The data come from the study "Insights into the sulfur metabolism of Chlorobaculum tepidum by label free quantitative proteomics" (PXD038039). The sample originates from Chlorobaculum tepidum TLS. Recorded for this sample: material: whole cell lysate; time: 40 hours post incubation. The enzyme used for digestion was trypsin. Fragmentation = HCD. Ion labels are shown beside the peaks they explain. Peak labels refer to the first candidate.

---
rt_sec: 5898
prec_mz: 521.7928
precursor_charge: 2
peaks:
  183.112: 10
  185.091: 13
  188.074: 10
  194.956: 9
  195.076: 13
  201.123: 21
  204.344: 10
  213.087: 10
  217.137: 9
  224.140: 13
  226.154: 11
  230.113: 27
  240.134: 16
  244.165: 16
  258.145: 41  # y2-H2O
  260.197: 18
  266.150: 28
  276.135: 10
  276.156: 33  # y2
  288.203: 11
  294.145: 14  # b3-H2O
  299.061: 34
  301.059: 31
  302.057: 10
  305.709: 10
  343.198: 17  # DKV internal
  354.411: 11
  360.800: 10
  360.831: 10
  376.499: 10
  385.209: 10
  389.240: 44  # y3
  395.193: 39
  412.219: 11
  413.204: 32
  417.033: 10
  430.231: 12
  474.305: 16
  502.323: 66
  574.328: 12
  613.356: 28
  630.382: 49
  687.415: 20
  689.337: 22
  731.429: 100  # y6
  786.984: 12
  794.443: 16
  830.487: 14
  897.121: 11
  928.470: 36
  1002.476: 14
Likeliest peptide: (-17.03)-QSIDKVLEK (fairly high)
Modifications: cyclisation to pyroglutamate on the N-terminus; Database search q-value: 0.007; Protein match: Uncharacterized protein (CT1346, Q8KCR7); Precursor neutral mass: 1041.571 Da; Order not shown by the fragments: Q1-I3, D4-V6, E8-K9